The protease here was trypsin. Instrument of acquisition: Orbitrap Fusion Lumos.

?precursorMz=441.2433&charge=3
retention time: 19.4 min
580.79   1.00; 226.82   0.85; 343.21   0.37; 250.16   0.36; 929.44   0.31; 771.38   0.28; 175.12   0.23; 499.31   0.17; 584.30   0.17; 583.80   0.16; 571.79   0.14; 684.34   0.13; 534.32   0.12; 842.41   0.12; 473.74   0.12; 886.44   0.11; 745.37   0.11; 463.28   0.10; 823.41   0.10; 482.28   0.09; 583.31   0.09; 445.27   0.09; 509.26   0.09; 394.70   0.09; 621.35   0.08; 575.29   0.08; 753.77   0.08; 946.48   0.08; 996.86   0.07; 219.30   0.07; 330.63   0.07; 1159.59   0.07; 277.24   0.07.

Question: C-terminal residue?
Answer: The residue is arginine (R).

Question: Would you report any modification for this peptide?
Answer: Yes. To be listed: a TMTpro tag on the N-terminus.

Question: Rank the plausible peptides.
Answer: {"(+304.21)-ASASSDRPAR": "secure, 99%"}

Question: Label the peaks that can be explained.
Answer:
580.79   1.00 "unassigned"; 226.82   0.85 "unassigned"; 343.21   0.37 "y3"; 250.16   0.36 "y4++"; 929.44   0.31 "y9-NH3"; 771.38   0.28 "y7-NH3"; 175.12   0.23 "y1"; 499.31   0.17 "y4"; 584.30   0.17 "unassigned"; 583.80   0.16 "unassigned"; 571.79   0.14 "unassigned"; 684.34   0.13 "y6-NH3"; 534.32   0.12 "b3"; 842.41   0.12 "y8-NH3"; 473.74   0.12 "y9++"; 886.44   0.11 "unassigned"; 745.37   0.11 "unassigned"; 463.28   0.10 "b2"; 823.41   0.10 "b6"; 482.28   0.09 "y4-NH3"; 583.31   0.09 "unassigned"; 445.27   0.09 "b2-H2O"; 509.26   0.09 "unassigned"; 394.70   0.09 "y7++"; 621.35   0.08 "b4"; 575.29   0.08 "unassigned"; 753.77   0.08 "unassigned"; 946.48   0.08 "unassigned"; 996.86   0.07 "unassigned"; 219.30   0.07 "unassigned"; 330.63   0.07 "unassigned"; 1159.59   0.07 "unassigned"; 277.24   0.07 "unassigned".

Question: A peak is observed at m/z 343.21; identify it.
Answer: m/z: 343.21 | Ion: y3 | Description: the last 3 residues (PAR), charge 1+

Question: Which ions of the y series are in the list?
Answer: y1, y3, y4, y7 and y9.

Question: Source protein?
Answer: ATP-dependent RNA helicase (deaD, Q6MN50), residues 607 to 616.

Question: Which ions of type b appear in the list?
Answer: b2, b3, b4 and b6.